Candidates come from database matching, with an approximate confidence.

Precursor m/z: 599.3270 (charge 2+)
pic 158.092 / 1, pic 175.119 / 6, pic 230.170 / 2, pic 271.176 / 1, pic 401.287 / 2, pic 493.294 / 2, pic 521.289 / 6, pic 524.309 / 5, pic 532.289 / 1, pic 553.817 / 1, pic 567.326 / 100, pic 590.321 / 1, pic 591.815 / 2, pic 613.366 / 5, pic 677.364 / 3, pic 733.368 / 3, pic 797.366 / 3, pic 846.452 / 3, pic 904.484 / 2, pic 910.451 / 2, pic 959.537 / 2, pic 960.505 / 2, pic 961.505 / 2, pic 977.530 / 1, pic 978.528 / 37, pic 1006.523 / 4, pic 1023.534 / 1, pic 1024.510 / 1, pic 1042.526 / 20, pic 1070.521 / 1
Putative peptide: (+304.21)-TDM(+15.99)ELLR
Reliability: 85%
Other possibilities: something unlisted (confidence 15%)
PTMs: a TMTpro tag on the N-terminus and oxidation on M3
Molecular formula: C44[13C]7H89N11[15N]2O17S
Theoretical neutral mass: 1196.6396 Da
Cleavages seen: 4 of 6
Precursor neutral mass: 1196.639 Da
Ion assignments:
- 158.092: y1-NH3
- 175.119: y1
- 271.176: y2-NH3
- 401.287: y3
- 493.294: a2
- 521.289: b2
- 567.326: prec-CH4SO 2+
- 590.321: prec-H2O 2+
- 613.366: y5-CH4SO
- 677.364: y5
- 733.368: b4-CH4SO
- 797.366: b4
- 846.452: b5-CH4SO
- 910.451: b5
- 959.537: b6-CH4SO
- 1023.534: b6

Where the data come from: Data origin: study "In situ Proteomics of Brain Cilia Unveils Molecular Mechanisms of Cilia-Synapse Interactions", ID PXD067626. The sample is from Mus musculus. Streptavidin bead enrichment of biotinylated proteins, on-bead trypsin digestion, TMTpro labelling, pooling, high-pH reversed-phase fractionation (6 or 12 fractions); nanoLC on Accucore C18 with FAIMS on Orbitrap Exploris 480 or Ascend, HCD MS2. Recorded for this sample: extract: streptavidin-enriched biotinylated proteins; fraction: fraction 1. The enzyme used for digestion was trypsin. How were the ions fragmented? By HCD.